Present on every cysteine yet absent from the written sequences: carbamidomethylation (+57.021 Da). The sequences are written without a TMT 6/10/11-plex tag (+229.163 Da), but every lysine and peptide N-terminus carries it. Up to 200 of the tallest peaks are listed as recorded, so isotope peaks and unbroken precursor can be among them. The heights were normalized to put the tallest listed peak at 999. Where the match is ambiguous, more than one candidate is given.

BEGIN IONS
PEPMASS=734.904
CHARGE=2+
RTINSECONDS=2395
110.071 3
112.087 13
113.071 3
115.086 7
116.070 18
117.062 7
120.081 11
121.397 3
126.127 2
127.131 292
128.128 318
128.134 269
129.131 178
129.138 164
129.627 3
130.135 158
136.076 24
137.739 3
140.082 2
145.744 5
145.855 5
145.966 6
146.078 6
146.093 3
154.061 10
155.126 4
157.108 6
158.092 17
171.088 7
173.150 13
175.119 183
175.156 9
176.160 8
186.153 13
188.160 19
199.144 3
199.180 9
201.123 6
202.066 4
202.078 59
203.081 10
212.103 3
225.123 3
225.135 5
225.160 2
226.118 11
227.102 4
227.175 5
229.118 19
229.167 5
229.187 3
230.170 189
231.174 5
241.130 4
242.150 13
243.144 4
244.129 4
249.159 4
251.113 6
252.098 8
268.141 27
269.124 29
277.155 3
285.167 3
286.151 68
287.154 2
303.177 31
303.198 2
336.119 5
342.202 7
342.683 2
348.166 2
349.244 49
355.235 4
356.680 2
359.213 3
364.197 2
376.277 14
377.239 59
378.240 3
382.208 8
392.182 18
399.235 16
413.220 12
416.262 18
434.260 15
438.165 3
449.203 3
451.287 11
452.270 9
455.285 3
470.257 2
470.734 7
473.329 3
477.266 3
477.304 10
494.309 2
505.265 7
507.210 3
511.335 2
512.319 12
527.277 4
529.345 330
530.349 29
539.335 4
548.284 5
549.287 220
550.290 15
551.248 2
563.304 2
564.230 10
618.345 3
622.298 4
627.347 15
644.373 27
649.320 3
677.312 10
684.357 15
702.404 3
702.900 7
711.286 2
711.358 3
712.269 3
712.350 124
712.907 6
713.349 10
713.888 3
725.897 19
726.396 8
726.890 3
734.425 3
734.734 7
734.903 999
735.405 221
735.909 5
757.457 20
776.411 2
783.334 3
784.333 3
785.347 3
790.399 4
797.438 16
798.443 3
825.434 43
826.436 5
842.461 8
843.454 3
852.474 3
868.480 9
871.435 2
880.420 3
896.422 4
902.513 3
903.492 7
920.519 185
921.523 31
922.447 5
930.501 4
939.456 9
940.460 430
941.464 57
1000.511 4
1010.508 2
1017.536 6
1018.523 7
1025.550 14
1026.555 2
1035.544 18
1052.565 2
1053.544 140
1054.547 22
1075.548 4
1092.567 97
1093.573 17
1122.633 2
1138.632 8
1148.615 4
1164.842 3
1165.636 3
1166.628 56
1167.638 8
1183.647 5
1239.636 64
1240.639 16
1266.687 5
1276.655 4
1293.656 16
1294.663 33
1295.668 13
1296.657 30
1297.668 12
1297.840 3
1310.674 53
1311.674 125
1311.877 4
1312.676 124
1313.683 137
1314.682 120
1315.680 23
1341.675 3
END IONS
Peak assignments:
R-NH3 immonium: 112.087
F immonium: 120.081
reporter ion: 126.127
reporter ion: 127.131
reporter ion: 128.128
reporter ion: 128.134
reporter ion: 129.131
reporter ion: 129.138
reporter ion: 130.135
Y immonium: 136.076
y1-H2O: 157.108
y1-NH3: 158.092
y1: 175.119
LI-CO internal: 199.180
ID-CO internal: 201.123
LI internal: 227.175
ID internal: 229.118
intact tag: 230.170
intact tag 13C: 231.174
IQ internal: 242.150
YI-CO internal: 249.159
YI internal: 277.155
y2-H2O: 285.167
y2-NH3: 286.151
y2-NH3 13C: 287.154
y2: 303.177
GDY internal: 336.119
IDL internal: 342.202
a1: 349.244
LIQ internal: 355.235
b1: 377.239
b1 13C: 378.240
DYI internal: 392.182
y3-NH3: 399.235
y3: 416.262
b2: 434.260
GDYI internal: 449.203
IDLI internal: 455.285
YIDL internal: 505.265
DYID internal: 507.210
y4-H2O: 511.335
y4-NH3: 512.319
y4: 529.345
y4 13C: 530.349
b3: 549.287
b3 13C: 550.290
y5-NH3: 627.347
y5: 644.373
a4: 684.357
b4: 712.350
b4 13C: 713.349
prec-H2O 2+: 725.897
prec-H2O 2+ 13C: 726.396
prec 2+: 734.903
prec 2+ 13C: 735.405
prec 2+ 13C2: 735.909
y6: 757.457
a5: 797.438
a5 13C: 798.443
b5: 825.434
b5 13C: 826.436
y7-H2O: 902.513
y7-NH3: 903.492
y7: 920.519
y7 13C: 921.523
b6-H2O: 922.447
b6: 940.460
b6 13C: 941.464
y8-H2O: 1017.536
y8-NH3: 1018.523
a7: 1025.550
a7 13C: 1026.555
y8: 1035.544
b7: 1053.544
b7 13C: 1054.547
y9-NH3: 1075.548
y9: 1092.567
y9 13C: 1093.573
a8: 1138.632
b8-H2O: 1148.615
b8: 1166.628
b8 13C: 1167.638
Top candidate: FGDYIDLIQR (very high, 99%)
Formula: C65[13C]4H106N15[15N]O19
Theoretical neutral mass: 1467.7925 Da
Share of listed intensity explained: 80%
Backbone bonds with an ion: 9 of 9
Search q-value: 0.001
Neutral mass: 1467.793 Da
Order not fixed by the main ion series: none

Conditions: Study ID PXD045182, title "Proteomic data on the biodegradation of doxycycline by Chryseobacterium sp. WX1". The sample was prepared from Chryseobacterium sp. P567. Digestion was done with trypsin. The peptide ions were fragmented by HCD; the mass spectrometer was Orbitrap Exploris 480.